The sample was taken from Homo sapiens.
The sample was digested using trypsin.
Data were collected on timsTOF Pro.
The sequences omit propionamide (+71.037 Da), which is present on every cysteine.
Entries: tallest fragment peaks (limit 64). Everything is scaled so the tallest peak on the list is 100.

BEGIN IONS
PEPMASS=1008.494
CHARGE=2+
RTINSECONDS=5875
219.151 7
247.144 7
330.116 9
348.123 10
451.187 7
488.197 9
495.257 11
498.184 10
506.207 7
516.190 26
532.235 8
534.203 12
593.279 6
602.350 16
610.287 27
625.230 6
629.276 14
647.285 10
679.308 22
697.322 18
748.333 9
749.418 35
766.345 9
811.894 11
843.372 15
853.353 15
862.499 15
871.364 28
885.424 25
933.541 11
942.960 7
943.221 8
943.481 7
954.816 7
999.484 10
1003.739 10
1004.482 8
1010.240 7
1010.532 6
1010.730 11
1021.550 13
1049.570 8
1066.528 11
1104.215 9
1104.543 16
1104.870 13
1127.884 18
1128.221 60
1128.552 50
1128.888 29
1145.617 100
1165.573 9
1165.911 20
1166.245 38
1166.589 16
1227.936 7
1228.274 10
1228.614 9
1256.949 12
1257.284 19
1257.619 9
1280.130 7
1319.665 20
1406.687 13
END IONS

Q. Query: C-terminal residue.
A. Lysine (K)

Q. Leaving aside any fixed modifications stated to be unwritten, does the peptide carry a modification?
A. Modifications to report: none.

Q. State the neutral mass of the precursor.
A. Using (m/z − 1.00728) × 2, the mass is 2014.973 Da.

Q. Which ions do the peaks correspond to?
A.
602.350  y5
749.418  y6
862.499  y7
933.541  y8
1145.617  y10
1319.665  y11
1406.687  y12
811.894  y14^2
885.424  y15^2
247.144  b2
495.257  b4
610.287  b5
697.322  b6
871.364  b7
679.308  b6-H2O
853.353  b7-H2O
219.151  a2
843.372  a7
999.484  parent-H2O^2

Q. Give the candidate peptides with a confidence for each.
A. VFFTDSCPDALFNELVK [99%]

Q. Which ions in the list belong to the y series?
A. y5, y6, y7, y8, y10, y11, y12, y14 and y15.